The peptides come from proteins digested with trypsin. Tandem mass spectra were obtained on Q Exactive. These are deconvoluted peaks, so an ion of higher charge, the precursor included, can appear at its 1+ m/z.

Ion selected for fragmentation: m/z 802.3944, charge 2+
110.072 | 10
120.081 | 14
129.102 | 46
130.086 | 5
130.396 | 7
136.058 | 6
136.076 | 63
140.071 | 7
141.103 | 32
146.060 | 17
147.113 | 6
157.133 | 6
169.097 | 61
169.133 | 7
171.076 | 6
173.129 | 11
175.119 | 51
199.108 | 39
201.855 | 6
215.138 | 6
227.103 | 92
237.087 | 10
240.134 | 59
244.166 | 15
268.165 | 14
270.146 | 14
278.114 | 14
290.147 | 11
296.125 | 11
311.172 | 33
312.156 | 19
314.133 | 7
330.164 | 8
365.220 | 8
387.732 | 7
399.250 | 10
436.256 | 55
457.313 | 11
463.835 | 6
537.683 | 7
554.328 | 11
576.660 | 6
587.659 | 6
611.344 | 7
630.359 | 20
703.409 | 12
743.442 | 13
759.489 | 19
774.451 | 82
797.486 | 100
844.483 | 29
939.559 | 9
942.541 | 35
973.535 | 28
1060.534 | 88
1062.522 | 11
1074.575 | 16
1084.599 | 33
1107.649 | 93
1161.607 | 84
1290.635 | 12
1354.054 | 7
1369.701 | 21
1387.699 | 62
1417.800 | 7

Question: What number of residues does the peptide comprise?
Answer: A total of 14 residues.

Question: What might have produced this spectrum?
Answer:
- ESPESTETIQLVDR	almost certain

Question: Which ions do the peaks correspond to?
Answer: 175.119 y(1), 290.147 y(2), 296.125 b(3)-H2O, 314.133 b(3), 630.359 y(5), 743.442 y(6), 844.483 y(7), 973.535 y(8), 1074.575 y(9), 1161.607 y(10), 1290.635 y(11), 1369.701 y(12)-H2O, 1387.699 y(12)

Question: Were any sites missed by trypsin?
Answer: Missed cleavages: none.